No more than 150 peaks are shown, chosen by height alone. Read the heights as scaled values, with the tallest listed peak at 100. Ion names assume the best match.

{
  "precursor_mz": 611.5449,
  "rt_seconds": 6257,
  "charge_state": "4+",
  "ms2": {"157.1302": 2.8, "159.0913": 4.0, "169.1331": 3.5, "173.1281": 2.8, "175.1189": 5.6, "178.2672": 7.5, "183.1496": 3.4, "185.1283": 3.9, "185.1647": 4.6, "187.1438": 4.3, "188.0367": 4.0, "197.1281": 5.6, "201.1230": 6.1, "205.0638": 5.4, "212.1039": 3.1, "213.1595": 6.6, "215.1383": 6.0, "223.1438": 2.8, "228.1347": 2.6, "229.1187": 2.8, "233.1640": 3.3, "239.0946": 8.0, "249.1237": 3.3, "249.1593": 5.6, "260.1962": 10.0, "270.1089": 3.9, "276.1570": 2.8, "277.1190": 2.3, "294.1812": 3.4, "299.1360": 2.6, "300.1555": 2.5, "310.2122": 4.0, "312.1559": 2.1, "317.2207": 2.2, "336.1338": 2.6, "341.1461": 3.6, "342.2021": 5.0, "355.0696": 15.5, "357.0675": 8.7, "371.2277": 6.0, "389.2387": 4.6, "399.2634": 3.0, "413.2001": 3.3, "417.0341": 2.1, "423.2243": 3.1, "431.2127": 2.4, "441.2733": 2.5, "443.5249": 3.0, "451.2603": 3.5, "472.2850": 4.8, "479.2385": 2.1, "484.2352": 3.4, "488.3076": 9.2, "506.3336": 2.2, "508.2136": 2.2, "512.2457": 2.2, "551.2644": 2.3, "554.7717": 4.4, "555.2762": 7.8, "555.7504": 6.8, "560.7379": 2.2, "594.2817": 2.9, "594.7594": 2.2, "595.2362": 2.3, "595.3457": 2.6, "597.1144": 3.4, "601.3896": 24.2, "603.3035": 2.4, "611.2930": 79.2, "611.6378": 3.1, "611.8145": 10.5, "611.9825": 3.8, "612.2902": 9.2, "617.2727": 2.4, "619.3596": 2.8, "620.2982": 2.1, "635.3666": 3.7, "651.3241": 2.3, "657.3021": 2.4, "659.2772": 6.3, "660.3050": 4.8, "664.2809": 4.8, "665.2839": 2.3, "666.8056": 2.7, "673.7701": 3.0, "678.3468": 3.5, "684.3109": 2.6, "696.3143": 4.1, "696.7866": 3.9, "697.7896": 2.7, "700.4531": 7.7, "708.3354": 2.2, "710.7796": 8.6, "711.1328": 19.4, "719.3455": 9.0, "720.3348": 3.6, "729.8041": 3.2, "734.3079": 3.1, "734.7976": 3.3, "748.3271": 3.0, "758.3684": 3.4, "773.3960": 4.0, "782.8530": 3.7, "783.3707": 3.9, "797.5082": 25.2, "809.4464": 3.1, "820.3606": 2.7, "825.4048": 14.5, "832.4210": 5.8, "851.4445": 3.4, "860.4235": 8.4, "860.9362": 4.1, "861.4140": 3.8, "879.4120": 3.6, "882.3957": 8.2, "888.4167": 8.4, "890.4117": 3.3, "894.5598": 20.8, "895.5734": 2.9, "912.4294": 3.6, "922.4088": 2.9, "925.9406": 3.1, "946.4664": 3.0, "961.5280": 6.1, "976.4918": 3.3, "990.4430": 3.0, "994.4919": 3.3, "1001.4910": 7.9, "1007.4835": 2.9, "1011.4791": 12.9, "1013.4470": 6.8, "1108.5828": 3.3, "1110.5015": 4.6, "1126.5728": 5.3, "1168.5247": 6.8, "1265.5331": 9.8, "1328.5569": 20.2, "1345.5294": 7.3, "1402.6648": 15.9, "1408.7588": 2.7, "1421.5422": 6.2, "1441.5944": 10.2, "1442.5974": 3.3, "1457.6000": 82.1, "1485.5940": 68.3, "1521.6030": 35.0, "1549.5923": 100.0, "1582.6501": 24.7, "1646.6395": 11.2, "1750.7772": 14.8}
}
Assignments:
260.20	y2 +LK
389.24	y3 +E
488.31	y4 +V
601.39	y5 +L
700.45	y6 +V
797.51	y7 +P
399.26	y7++
894.56	y8 +P
946.47	y17++
205.06	b2 +GM[+15.9949]
879.41	b8
1549.59	b14
1646.64	b15 +P
371.23	y3-H2O
1011.48	y18-NH3++
270.11	b3-CH4SO
341.15	b4-CH4SO
748.33	b7-H2O
861.41	b8-H2O
1485.59	b14-CH4SO
1582.65	b15-CH4SO
1521.60	a14
294.18	int(PPV)
310.21	int(PVL)
342.20	int(LVE)
506.33	int(PPVLV)
Sequence: GM[+15.9949]EAFLTIAQGSC[+57.0215]EPPVLVELK and a calcium ion in place of two protons (+37.947 Da), position not fixed by the fragments
Confidence: 0.40
Measured neutral mass: 2442.150 Da

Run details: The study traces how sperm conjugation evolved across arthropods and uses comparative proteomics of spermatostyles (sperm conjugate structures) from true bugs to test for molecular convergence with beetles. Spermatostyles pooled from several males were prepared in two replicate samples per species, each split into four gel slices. Recorded for this sample: organism: Cuerna striata; material: spermatostyles (pooled from several males); extract: SDS-PAGE gel slice, in-gel tryptic digest; fraction: gel slice 3. The digest was prepared with trypsin. Recorded on Orbitrap Fusion Lumos.